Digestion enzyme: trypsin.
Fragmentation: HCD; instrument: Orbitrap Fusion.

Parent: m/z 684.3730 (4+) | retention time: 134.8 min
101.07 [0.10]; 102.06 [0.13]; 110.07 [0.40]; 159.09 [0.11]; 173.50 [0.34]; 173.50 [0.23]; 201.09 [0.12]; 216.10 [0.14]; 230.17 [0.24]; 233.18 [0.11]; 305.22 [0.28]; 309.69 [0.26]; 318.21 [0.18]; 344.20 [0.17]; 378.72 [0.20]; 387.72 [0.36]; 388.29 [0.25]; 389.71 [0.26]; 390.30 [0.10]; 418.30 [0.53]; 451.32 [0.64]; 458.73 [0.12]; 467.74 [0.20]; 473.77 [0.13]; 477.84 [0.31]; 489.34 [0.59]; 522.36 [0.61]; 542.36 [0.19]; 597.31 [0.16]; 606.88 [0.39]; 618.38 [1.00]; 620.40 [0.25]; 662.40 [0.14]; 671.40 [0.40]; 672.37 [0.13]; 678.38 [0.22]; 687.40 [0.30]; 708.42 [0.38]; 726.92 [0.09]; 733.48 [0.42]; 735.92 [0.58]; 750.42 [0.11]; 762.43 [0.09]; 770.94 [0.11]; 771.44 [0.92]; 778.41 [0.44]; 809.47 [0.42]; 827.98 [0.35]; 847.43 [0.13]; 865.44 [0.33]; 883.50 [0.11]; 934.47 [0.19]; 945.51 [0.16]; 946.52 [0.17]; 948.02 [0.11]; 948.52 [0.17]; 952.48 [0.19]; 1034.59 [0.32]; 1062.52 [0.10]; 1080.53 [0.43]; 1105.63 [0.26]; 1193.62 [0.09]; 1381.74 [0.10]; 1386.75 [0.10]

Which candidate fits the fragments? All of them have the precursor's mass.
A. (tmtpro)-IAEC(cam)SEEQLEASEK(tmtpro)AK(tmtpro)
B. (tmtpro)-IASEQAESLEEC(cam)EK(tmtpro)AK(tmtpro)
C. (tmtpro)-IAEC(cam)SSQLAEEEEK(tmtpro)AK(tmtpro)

Candidate C, (tmtpro)-IAEC(cam)SSQLAEEEEK(tmtpro)AK(tmtpro). In terms of matched b and y ions, the counts are 9 for A, 6 for B and 17 for C.

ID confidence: 99%
Ion assignments:
101.07: immonium Q
102.06: immonium E
201.09: internal AE
216.10: internal SQ
305.22: cleaved tag
390.30: a1+
418.30: b1+
451.32: y1+
477.84: y3++
489.34: b2+
522.36: y2+
542.36: y4++
606.88: y5++
618.38: b3+
662.40: y6-H2O++
671.40: y6++
726.92: y7-H2O++
735.92: y7++
750.42: a4+
762.43: y8-H2O++
771.44: y8++
778.41: b4+
827.98: y9++
847.43: b5-H2O+
865.44: b5+
883.50: y10-NH3++
934.47: b6-H2O+
952.48: b6+
1062.52: b7-H2O+
1080.53: b7+
1193.62: b8+